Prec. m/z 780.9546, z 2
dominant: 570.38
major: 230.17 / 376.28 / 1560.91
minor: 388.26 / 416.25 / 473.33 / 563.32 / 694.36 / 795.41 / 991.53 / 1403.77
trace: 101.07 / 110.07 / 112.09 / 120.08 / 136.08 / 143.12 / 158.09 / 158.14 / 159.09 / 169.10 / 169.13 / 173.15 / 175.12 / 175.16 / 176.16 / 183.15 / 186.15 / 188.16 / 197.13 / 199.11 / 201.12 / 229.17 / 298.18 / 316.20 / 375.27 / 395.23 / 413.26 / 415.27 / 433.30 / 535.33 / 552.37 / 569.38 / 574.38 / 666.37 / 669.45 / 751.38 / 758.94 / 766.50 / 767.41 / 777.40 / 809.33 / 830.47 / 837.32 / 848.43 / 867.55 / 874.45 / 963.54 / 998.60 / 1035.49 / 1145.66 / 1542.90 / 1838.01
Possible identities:
1. (tmt)-WFMTPVPPK(tmt), 99%
Mods: a TMT 6/10/11-plex tag on the N-terminus and a TMT 6/10/11-plex tag on K9; Elemental formula: C71[13C]8H119N13[15N]2O15S; Calculated mass: 1559.8940 Da; Mass error: +0.4 ppm; Backbone bonds with an ion: 8 of 8; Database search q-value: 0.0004; Protein: ABC-type transporter, periplasmic component: PAAT family (H16_A0472, Q0KEE9); Position in protein: 266-274; Neutral mass: 1559.895 Da; Order taken from the database: none
Assigned peaks: 120.08 (imm F) | 159.09 (imm W) | 169.13 (int. PV-28) | 197.13 (int. PV) | 199.11 (int. TP) | 230.17 (intact tag) | 298.18 (int. TPV) | 376.28 (y(1)) | 388.26 (a(1)) | 395.23 (int. TPVP) | 416.25 (b(1)) | 473.33 (y(2)) | 535.33 (a(2)) | 552.37 (y(3)-18) | 563.32 (b(2)) | 570.38 (y(3)) | 666.37 (a(3)) | 669.45 (y(4)) | 694.36 (b(3)) | 766.50 (y(5)) | 767.41 (a(4)) | 777.40 (b(4)-18) | 795.41 (b(4)) | 867.55 (y(6)) | 874.45 (b(5)-18) | 963.54 (a(6)) | 991.53 (b(6)) | 998.60 (y(7)) | 1145.66 (y(8)) | 1560.91 (p)

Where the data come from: The sample was prepared from Cupriavidus necator H16. Conditions of this sample: strain: H16; material: cells. Peptides were generated by digestion with trypsin. Instrument for these spectra: Q Exactive. Multiply charged fragments may be listed at their singly charged m/z, since the data were charge-deconvoluted.